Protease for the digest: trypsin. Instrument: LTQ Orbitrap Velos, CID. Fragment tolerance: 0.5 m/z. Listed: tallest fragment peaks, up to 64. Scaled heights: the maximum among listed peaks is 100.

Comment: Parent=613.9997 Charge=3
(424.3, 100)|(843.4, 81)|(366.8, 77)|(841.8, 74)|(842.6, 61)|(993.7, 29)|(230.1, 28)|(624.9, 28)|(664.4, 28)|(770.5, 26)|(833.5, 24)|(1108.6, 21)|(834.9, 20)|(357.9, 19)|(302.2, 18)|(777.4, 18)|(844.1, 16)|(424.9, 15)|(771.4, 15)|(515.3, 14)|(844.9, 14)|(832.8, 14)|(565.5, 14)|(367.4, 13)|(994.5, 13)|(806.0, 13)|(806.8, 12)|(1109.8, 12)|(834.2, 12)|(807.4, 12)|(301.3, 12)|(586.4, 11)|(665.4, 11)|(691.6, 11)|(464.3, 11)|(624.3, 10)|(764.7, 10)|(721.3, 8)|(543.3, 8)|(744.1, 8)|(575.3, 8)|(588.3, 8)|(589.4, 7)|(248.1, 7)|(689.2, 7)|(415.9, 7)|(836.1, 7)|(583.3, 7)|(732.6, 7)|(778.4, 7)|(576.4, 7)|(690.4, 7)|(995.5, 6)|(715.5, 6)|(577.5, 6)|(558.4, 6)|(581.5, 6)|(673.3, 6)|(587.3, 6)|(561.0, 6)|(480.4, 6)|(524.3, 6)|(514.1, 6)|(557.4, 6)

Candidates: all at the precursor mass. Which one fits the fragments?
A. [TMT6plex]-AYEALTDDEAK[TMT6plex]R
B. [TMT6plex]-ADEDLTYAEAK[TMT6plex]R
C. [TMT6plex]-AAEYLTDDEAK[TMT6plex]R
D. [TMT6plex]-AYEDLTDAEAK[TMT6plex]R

(A)

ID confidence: very high
Annotation: 424.3 -> y5++, 366.8 -> y4++, 993.7 -> b7+, 664.4 -> b4+, 770.5 -> y11++, 833.5 -> b11++, 1108.6 -> b8+, 302.2 -> y3++, 777.4 -> b5+, 515.3 -> y2-NH3+, 565.5 -> a3+, 994.5 -> b7+ isotope, 1109.8 -> b8+ isotope, 301.3 -> b1+, 586.4 -> y3-NH3+, 665.4 -> b4+ isotope, 464.3 -> b2+, 624.3 -> y9++, 575.3 -> b3-H2O+, 689.2 -> y10++, 732.6 -> y4+, 778.4 -> b5+ isotope, 715.5 -> y4-NH3+